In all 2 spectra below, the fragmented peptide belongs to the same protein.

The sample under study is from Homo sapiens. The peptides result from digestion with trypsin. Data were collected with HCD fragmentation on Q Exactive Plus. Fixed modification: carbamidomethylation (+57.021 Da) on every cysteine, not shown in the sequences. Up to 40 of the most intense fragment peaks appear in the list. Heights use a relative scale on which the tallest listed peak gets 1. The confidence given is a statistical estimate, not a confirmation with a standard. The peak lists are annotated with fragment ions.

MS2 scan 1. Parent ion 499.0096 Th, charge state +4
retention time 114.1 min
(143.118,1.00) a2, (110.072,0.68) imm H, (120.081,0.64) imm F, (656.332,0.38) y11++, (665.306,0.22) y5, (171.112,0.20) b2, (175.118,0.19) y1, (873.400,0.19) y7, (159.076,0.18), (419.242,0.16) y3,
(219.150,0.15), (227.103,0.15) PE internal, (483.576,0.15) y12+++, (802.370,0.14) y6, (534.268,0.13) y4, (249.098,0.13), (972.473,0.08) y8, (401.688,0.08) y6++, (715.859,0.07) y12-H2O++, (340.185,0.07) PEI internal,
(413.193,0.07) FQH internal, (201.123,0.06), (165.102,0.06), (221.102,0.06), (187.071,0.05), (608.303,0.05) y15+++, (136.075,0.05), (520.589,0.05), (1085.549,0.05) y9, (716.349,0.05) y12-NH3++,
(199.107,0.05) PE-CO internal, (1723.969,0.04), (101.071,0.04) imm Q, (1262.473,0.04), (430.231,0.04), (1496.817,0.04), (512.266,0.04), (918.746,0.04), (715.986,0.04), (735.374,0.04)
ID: GIVFQHPEIVAHMDLMR
Estimated probability: 99%

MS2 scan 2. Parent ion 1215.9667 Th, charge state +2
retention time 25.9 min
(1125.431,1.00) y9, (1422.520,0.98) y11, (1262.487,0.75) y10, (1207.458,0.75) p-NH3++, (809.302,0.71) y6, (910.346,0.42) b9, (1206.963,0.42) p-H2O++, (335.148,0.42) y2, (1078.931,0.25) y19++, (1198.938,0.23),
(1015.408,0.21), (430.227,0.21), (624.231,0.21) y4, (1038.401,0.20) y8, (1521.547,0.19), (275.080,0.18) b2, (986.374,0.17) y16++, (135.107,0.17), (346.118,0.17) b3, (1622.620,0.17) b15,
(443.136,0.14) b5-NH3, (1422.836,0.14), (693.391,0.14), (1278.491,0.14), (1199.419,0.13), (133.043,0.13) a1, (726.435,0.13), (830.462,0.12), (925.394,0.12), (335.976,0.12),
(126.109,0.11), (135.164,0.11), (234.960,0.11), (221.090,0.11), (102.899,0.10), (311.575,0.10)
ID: CNAGGSFSEVCHSQTGQCECR
Estimated probability: 99%

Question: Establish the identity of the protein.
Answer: Laminin subunit alpha-2 (LAMA2, P24043).